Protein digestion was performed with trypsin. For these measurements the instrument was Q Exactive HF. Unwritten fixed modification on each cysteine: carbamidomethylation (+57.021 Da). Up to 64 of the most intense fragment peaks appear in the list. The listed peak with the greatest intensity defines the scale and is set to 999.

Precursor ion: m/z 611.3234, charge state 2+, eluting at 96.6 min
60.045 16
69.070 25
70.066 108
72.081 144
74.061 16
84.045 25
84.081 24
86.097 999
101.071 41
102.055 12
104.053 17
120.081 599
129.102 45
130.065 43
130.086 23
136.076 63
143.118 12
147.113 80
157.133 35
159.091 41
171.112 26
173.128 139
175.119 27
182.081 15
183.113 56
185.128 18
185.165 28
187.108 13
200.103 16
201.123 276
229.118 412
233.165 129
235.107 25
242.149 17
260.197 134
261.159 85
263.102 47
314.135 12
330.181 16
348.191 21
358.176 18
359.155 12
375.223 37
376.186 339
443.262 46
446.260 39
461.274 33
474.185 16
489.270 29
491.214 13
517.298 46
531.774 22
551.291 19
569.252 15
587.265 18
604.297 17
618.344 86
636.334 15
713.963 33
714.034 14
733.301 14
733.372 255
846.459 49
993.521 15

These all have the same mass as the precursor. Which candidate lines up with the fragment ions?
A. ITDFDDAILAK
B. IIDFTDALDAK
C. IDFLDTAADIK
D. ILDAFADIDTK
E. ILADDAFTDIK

Result: C, IDFLDTAADIK.

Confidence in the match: confident, 99%
Matched peaks: immonium T (74.06), immonium K-NH3 (84.08), immonium L/I (86.10), immonium F (120.08), y1-H2O (129.10), y1-NH3 (130.09), y1 (147.11), a2 (201.12), b2 (229.12), FL-CO internal (233.17), DF-CO internal (235.11), y2 (260.20), FL internal (261.16), DF internal (263.10), a3 (348.19), b3-H2O (358.18), DTAA internal (359.16), y3 (375.22), b3 (376.19), y4 (446.26), a4 (461.27), b4 (489.27), DFLD internal (491.21), y5 (517.30), b5 (604.30), y6 (618.34), y7 (733.37), y8 (846.46), y9 (993.52)